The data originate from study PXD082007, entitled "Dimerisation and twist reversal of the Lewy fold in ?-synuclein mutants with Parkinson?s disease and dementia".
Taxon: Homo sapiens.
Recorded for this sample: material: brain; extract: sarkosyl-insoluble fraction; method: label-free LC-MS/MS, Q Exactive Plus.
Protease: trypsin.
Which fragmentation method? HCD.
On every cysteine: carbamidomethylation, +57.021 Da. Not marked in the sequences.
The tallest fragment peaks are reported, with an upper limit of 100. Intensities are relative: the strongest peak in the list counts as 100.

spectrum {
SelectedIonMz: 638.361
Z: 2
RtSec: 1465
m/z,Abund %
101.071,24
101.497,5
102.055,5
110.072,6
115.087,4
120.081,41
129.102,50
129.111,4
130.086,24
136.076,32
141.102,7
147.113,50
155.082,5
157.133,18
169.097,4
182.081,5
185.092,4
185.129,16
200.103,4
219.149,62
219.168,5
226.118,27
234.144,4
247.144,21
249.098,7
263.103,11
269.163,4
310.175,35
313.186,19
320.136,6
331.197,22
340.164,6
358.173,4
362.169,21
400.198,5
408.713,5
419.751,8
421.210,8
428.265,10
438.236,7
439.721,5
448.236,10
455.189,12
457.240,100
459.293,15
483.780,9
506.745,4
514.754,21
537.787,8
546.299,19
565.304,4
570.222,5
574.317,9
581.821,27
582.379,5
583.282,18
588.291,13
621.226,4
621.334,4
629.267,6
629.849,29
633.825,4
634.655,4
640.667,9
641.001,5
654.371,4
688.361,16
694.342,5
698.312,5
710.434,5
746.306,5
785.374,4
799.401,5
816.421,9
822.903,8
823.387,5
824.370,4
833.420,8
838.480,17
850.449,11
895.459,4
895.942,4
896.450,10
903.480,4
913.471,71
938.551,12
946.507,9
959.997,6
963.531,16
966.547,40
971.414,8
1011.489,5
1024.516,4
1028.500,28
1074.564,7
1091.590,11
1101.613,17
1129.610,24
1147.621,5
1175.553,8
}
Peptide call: LAQIRQQQYK
Est. probability: 99%
Alternatives: -
Formula: C56H94N18O16
Cleavages seen: 9 of 9
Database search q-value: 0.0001
Observed mass: 1274.707 Da
Explained peaks: y1 = 147.113, y2 = 310.175, y3 = 438.236, y5 = 694.342, y6 = 850.449, y7 = 963.531, y8 = 1091.590, y8(2+) = 546.299, y9(2+) = 581.821, b2 = 185.129, b3 = 313.186, b5 = 582.379, b6 = 710.434, b7 = 838.480, b7(2+) = 419.751, b8 = 966.547, b8(2+) = 483.780, b9 = 1129.610, b9(2+) = 565.304, y1-18 = 129.102, y1-17 = 130.086, y3-17 = 421.210, y6-17 = 833.420, y7-17 = 946.507, y8-17 = 1074.564, y8-17(2+) = 537.787, a2 = 157.133, a8 = 938.551, a9 = 1101.613, parent-17(2+) = 629.849, imm. Q = 101.071, imm. Y = 136.076
Apparently also in the isolation window: VFDPQNDKPSK, 2+, precursor 637.82. Ions: y2 = 234.144, b2 = 247.144, y3 = 331.197, b3 = 362.169, y4 = 459.293, y5 = 574.317, y6 = 688.361, y7 = 816.421, y8 = 913.471, y9 = 1028.500